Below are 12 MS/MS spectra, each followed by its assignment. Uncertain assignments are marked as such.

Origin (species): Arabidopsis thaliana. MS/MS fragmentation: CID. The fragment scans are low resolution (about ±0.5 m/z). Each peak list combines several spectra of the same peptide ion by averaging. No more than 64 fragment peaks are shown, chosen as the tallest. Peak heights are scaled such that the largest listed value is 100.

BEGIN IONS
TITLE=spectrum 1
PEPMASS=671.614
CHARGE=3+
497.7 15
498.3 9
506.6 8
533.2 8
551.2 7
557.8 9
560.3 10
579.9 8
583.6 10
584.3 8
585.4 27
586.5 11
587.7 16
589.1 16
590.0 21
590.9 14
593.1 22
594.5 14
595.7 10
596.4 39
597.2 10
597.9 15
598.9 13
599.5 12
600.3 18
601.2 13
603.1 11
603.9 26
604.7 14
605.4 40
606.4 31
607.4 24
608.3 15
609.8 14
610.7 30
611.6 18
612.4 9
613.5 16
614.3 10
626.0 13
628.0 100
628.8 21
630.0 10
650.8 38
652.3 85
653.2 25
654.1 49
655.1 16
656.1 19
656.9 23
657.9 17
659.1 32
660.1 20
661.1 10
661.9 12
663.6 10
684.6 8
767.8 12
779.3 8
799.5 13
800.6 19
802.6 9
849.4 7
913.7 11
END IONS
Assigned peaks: 498.3 y4+, 585.4 y5+, 799.5 y7+, 506.6 b8++, 586.5 y5+ M+1
Interpretation: (me2)-REES(ph)DGETAMDVSEGHK(me2)
Conf.: 0.45
Runners-up: (me2)-REESDGET(ph)AMDVSEGHK(me2), 0.30; (me2)-REESDGETAMDVS(ph)EGHK(me2), 0.15
Too few site-determining ions to place the modification firmly.

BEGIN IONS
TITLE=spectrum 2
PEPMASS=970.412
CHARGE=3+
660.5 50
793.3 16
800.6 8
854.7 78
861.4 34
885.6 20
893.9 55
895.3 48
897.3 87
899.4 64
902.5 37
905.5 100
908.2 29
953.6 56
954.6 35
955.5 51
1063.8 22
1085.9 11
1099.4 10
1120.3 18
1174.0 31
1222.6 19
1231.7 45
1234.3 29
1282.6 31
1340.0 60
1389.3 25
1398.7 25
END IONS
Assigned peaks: 660.5 y5+, 1340.0 y24++, 893.9 y24+++, 1174.0 b22++, 1231.7 b23++, 905.5 y16-H3PO4++, 1222.6 b23-H2O++
Interpretation: (me2)-SDAAANDVETSGEHNRPDTSS(ph)PDWSK(me2)
Conf.: 0.60
Runners-up: (me2)-SDAAANDVETSGEHNRPDTS(ph)SPDWSK(me2), 0.10; (me2)-SDAAANDVETSGEHNRPDT(ph)SSPDWSK(me2), 0.10
Too few site-determining ions to place the modification firmly.

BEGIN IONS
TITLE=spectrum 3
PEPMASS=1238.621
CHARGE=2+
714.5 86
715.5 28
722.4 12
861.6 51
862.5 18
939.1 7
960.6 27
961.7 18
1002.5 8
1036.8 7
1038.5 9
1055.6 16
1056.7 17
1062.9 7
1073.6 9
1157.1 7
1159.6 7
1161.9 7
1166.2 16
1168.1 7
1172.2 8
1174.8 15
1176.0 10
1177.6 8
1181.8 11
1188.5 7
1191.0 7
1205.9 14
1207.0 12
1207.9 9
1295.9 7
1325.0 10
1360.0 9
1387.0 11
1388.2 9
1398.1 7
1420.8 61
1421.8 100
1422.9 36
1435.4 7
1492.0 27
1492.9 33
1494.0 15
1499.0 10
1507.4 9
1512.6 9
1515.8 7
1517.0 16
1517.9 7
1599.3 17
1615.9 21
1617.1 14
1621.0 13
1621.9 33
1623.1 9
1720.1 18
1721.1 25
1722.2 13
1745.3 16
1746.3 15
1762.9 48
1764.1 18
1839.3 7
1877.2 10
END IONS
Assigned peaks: 714.5 y6+, 861.6 y7+, 960.6 y8+, 1073.6 y9+, 1420.8 y12+, 1492.0 y13+, 1621.0 y14+, 1720.1 y15+, 1517.0 b15+, 1615.9 b16+, 1762.9 b17+, 1038.5 b11-H2O+, 1499.0 b15-H2O+, 1056.7 b11+ or y9-NH3+, 715.5 y6+ M+1, 862.5 y7+ M+1, 961.7 y8+ M+1, 1517.9 b15+ M+1, 1617.1 b16+ M+1
Interpretation: GVEVTN(deam)GVVEAPYSIVFPQAENR
Conf.: 0.90

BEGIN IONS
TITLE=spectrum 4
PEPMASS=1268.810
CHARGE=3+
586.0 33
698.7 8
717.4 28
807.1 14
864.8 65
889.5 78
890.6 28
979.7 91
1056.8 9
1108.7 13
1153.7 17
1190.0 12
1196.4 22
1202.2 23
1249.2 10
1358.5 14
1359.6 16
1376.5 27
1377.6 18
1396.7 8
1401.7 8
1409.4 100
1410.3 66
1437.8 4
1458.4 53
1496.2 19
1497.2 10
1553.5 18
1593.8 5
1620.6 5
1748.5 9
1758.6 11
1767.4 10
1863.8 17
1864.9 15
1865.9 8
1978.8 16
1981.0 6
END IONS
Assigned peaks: 717.4 y6+, 889.5 y8+, 1376.5 y12+, 1620.6 y14+, 698.7 b5+, 586.0 b9++, 1458.4 b23++, 1767.4 b29++, 1358.5 y12-H2O+, 1359.6 y12-NH3+, 1153.7 b9-NH3+, 1396.7 b11-H2O+, 807.1 b13-H3PO4++, 864.8 b14-H3PO4++, 979.7 b16-H3PO4++, 1108.7 b18-H3PO4++, 1409.4 b23-H3PO4++, 1758.6 b29-H2O++ or b29-NH3++, 890.6 y8+ M+1, 1377.6 y12+ M+1
Interpretation: (me2)-RREEVVEEDEDS(ph)EDDDQ(deam)EDEENDGDDESNPK(me2)
Conf.: 0.80
Runners-up: (me2)-RREEVVEEDEDS(ph)EDDDQEDEEN(deam)DGDDESNPK(me2), 0.05
Too few site-determining ions to place the modification firmly.

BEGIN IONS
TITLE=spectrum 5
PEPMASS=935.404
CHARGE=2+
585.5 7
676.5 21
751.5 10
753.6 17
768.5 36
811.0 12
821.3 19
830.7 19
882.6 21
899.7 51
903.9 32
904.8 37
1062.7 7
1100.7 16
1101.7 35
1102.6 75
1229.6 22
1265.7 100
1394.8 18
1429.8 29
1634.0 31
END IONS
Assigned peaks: 1102.6 y10+, 1265.7 y11+, 1394.8 y12+, 768.5 b6+, 1101.7 b9+, 1229.6 b10+, 1429.8 b12+, 1634.0 b14+, 751.5 b6-NH3+
Interpretation: NDM(ox)VEYFGEQLSGFAF
Conf.: 0.90

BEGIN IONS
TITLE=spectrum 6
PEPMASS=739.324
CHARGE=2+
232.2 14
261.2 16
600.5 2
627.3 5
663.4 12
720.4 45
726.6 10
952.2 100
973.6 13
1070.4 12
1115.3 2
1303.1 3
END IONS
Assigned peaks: 232.2 y2+, 1070.4 y9+, 261.2 b2+, 600.5 y10-H2O++, 663.4 b6-H3PO4+, 1115.3 b9-H2O+
Interpretation: (ac)-AFFDS(ph)ADWALGK(me2)
Conf.: 0.90

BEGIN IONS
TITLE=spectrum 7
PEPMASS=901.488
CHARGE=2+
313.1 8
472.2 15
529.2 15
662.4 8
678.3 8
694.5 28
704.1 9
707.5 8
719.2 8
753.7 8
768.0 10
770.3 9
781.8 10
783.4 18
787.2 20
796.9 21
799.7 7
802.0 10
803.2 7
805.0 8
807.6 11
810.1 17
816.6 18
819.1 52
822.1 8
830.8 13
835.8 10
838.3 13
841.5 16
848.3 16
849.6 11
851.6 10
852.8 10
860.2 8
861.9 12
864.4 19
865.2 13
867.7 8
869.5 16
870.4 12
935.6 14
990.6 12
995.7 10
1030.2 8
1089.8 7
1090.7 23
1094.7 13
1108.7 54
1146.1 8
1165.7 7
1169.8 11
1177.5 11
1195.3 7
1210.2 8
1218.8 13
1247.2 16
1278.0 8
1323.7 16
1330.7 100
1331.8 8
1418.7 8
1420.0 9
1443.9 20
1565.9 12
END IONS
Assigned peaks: 694.5 y6+, 807.6 y7+, 935.6 y9+, 1330.7 y13+, 1443.9 y14+, 472.2 b5+, 867.7 b9+, 995.7 b11+, 1108.7 b12+, 1323.7 b14+, 1565.9 b16+, 849.6 b9-H2O+, 1090.7 b12-H2O+, 1418.7 b15-H2O+, 1331.8 y13+ M+1
Interpretation: LSGTLPANIGALSQLEAF
Conf.: 0.90

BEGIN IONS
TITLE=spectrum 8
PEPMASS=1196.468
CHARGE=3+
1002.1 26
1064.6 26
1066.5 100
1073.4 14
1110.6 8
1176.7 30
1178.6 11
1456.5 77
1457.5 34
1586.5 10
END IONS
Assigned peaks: 1064.6 y10+, 1002.1 y18++, 1066.5 y19++, 1456.5 b12+, 1073.4 b10-H3PO4+, 1586.5 b14-H3PO4+, 1457.5 b12+ M+1
Interpretation: (me2)-GS(ph)IDDDSEDEWVEVDS(ph)DEELAAEEASDSLSK(me2)
Conf.: 0.20
Runners-up: (me2)-GSIDDDS(ph)EDEWVEVDS(ph)DEELAAEEASDSLSK(me2), 0.20
Too few site-determining ions to place the modification firmly.

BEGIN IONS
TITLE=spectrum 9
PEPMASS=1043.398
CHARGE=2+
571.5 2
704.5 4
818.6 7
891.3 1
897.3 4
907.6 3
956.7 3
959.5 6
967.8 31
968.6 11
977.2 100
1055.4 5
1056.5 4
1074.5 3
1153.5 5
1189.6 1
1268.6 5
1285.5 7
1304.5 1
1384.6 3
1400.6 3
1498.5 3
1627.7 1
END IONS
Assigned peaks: 818.6 y6+, 1153.5 b10+, 1268.6 b11+, 1498.5 b13+, 1627.7 b14+, 956.7 b16++, 571.5 y4-NH3+, 1055.4 b10-H3PO4+, 1285.5 b12-H3PO4+, 1400.6 b13-H3PO4+, 907.6 b16-H3PO4++, 1056.5 b10-H3PO4+ M+1
Interpretation: Q(pyro)PS(ph)YGRGNDDDDDEQRR
Conf.: 0.85

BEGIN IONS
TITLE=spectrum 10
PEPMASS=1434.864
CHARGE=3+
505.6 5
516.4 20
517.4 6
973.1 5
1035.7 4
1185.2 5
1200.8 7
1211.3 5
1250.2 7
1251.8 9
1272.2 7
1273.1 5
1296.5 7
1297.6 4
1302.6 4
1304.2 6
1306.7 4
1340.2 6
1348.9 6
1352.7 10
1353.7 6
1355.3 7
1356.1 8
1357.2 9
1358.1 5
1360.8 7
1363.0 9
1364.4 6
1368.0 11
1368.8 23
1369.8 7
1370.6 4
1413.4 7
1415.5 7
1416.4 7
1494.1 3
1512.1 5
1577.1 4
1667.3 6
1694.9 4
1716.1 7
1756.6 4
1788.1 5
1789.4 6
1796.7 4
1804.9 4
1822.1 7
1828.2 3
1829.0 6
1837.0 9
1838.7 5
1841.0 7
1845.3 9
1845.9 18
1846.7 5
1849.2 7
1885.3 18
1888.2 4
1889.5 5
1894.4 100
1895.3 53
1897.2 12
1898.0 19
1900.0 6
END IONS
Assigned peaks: 516.4 y4+, 1035.7 y8+, 1251.8 y10+, 1296.5 b20++, 1340.2 b21++, 1716.1 b27++, 1894.4 b30++, 1667.3 b27-H3PO4++, 1845.3 b30-H3PO4++, 1885.3 b30-H2O++, 517.4 y4+ M+1
Interpretation: (me2)-LPEQQY(ph)GDEEDEDDLEES(ph)S(ph)DSDEESEYDQLPPFK(me2)
Conf.: 0.15
Runners-up: (me2)-LPEQQYGDEEDEDDLEES(ph)S(ph)DS(ph)DEESEYDQLPPFK(me2), 0.10; (me2)-LPEQQY(ph)GDEEDEDDLEESS(ph)DS(ph)DEESEYDQLPPFK(me2), 0.05; (me2)-LPEQQY(ph)GDEEDEDDLEES(ph)SDS(ph)DEESEYDQLPPFK(me2), 0.05
Too few site-determining ions to place the modification firmly.

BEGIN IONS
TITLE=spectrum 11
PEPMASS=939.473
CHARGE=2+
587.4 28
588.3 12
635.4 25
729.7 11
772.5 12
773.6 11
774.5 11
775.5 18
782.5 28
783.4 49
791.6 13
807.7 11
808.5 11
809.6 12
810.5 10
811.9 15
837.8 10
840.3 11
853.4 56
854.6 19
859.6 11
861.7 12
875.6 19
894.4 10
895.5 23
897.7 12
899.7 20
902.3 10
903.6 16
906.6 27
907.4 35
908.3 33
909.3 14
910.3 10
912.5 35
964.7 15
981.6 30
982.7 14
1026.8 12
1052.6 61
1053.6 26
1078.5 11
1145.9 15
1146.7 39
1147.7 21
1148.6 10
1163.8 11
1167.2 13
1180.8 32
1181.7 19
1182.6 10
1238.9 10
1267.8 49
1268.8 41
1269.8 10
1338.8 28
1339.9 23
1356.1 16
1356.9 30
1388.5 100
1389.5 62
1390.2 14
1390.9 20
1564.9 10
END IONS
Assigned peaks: 635.4 y5+, 782.5 y6+, 853.4 y7+, 981.6 y8+, 1052.6 y9+, 1181.7 y10+, 783.4 y14++, 811.9 y15++, 1078.5 b12-H2O+, 854.6 y7+ M+1, 982.7 y8+ M+1, 1053.6 y9+ M+1, 1182.6 y10+ M+1
Interpretation: GPTGPEASQ(deam)AQAFTFLVR
Conf.: 0.90
Runners-up: GPTGPEASQAQ(deam)AFTFLVR, 0.05
Too few site-determining ions to place the modification firmly.

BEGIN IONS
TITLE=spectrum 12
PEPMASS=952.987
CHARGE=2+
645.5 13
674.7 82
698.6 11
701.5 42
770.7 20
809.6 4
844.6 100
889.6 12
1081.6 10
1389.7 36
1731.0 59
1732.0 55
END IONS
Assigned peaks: 844.6 y8+, 701.5 b6+, 1389.7 b13+, 1731.0 b17+, 698.6 y7-NH3+, 770.7 b7-H2O+, 1732.0 b17+ M+1
Interpretation: (me2)-QSLSEKSSSVEAQGNAVR
Conf.: 0.60